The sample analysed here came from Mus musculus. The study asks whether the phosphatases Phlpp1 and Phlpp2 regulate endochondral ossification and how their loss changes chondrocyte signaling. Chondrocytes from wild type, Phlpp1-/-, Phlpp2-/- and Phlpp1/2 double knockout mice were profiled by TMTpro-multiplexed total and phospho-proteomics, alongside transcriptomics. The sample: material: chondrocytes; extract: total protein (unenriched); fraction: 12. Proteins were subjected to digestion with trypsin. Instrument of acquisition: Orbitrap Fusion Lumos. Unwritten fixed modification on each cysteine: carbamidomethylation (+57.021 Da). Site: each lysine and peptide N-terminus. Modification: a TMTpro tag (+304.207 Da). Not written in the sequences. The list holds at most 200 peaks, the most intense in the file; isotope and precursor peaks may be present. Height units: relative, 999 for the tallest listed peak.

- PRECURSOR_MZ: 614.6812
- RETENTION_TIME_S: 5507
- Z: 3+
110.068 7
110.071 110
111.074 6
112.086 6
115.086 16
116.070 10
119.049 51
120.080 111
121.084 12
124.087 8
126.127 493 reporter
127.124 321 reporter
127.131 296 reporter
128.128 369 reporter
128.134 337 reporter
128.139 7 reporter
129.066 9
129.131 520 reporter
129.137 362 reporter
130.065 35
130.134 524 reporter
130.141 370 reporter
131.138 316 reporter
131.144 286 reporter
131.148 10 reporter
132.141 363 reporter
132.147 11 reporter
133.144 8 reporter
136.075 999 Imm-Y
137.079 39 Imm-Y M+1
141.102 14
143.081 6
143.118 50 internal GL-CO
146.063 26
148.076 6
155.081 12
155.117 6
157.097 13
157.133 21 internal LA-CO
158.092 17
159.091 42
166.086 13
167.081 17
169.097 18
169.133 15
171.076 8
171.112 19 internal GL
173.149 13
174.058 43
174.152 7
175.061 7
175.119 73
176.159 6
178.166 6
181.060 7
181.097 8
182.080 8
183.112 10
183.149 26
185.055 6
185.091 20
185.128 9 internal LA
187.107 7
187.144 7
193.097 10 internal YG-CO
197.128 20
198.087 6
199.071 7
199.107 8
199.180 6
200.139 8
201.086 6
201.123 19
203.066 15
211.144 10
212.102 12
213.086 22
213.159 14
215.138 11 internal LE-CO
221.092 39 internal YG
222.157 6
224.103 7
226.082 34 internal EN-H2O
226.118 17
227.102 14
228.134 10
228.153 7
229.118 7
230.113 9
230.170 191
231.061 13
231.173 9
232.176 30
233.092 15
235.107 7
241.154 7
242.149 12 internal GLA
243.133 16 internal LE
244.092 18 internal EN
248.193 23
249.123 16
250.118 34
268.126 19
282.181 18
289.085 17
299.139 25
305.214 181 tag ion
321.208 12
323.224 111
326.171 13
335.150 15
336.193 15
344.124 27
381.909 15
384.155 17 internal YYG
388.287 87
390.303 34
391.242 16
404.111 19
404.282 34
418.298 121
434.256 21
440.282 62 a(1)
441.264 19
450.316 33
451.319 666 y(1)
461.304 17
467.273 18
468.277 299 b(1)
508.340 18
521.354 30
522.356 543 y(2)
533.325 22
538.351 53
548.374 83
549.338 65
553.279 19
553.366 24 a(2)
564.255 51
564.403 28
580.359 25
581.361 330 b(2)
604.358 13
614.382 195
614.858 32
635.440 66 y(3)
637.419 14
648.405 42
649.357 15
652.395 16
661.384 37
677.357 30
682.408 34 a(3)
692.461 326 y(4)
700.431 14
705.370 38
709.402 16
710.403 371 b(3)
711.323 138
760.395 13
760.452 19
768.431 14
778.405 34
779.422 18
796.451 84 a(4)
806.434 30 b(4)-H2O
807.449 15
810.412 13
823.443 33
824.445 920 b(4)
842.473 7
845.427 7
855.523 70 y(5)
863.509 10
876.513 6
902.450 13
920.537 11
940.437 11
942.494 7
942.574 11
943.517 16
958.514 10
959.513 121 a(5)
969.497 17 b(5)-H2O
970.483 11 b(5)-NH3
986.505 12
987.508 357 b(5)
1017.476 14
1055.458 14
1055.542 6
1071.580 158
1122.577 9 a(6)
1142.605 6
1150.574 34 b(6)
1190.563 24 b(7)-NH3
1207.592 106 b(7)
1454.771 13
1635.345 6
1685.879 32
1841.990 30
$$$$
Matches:
* YLENYYGLAK - almost certain, 99%
Monoisotopic mass: 1841.0220 Da | From protein: Stromelysin-1 (Mmp3, P28862) | Residues: 37-46 | Taxon: Mus musculus | Residues whose order the peaks leave open: none